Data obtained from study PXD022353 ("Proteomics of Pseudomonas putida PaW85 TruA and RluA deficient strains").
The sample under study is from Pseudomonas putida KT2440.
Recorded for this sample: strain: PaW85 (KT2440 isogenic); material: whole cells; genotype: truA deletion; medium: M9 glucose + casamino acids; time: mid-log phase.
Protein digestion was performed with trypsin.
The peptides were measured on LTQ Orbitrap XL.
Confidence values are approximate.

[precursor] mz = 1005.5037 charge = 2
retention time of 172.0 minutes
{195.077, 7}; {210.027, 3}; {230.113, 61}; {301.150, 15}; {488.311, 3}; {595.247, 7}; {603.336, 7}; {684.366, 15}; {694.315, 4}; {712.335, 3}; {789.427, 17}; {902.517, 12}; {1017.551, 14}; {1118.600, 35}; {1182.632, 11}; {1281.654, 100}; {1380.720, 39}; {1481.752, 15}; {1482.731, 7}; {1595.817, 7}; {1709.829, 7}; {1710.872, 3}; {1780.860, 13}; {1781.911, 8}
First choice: TQANNTVYTDLSVDELVK
Reliability: 99%
Runners-up: n/a
Modified residues: none
Molecular formula: C86H140N22O33
Error: -1.2 ppm
Matched intensity: 81%
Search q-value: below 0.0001
Protein: Phosphoenolpyruvate carboxykinase (ATP) (pckA, A5VX32)
Protein positions: 2-19
Taxon: Pseudomonas putida
Matched peaks: 488.311 [y4] | 603.336 [y5] | 789.427 [y7] | 902.517 [y8] | 1017.551 [y9] | 1118.600 [y10] | 1281.654 [y11] | 1380.720 [y12] | 1481.752 [y13] | 1595.817 [y14] | 1709.829 [y15] | 230.113 [b2] | 301.150 [b3] | 712.335 [b7-NH3]